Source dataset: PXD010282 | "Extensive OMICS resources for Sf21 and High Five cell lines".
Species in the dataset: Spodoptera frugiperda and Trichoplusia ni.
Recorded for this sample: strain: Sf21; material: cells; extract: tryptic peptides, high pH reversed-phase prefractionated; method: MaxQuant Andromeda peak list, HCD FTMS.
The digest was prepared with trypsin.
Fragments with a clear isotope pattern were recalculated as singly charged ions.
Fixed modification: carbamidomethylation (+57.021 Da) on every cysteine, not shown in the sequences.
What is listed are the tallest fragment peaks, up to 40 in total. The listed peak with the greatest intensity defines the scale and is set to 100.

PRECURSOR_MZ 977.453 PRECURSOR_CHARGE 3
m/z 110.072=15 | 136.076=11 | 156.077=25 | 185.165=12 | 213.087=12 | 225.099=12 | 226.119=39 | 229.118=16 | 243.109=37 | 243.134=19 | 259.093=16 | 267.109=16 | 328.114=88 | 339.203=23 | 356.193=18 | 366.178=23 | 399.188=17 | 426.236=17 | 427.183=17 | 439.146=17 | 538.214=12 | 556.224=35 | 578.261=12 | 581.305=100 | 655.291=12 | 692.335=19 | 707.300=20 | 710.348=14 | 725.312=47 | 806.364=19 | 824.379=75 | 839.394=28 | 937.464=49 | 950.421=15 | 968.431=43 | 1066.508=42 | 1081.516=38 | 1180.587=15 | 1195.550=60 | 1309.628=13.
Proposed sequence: EHVTEEVIEEPDDVEVIEEEPQISH, 99%
PTMs: none
Theoretical neutral mass: 2929.3353 Da
Matched intensity: 94%
Bond coverage: 17 of 24
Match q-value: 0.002
Order taken from the database: E1-H2, T4-E6, P11-V14, P21-Q22
Ion assignments: 156.077 -> y(1), 243.109 -> y(2), 356.193 -> y(3), 581.305 -> y(5), 710.348 -> y(6), 839.394 -> y(7), 968.431 -> y(8), 1081.516 -> y(9), 1180.587 -> y(10), 1309.628 -> y(11), 267.109 -> b(2), 366.178 -> b(3), 725.312 -> b(6), 824.379 -> b(7), 937.464 -> b(8), 1066.508 -> b(9), 1195.550 -> b(10), 225.099 -> y(2)-H2O, 692.335 -> y(6)-H2O, 950.421 -> y(8)-H2O, 578.261 -> b(5)-H2O, 707.300 -> b(6)-H2O, 806.364 -> b(7)-H2O, 213.087 -> internal-PD, 226.119 -> internal-PQ, 229.118 -> internal-EV, 243.134 -> internal-IE, 259.093 -> internal-EE, 328.114 -> internal-PDD, 339.203 -> internal-PQI, 426.236 -> internal-PQIS, 427.183 -> internal-PDDV, 556.224 -> internal-PDDVE, 655.291 -> internal-PDDVEV, 110.072 -> H immonium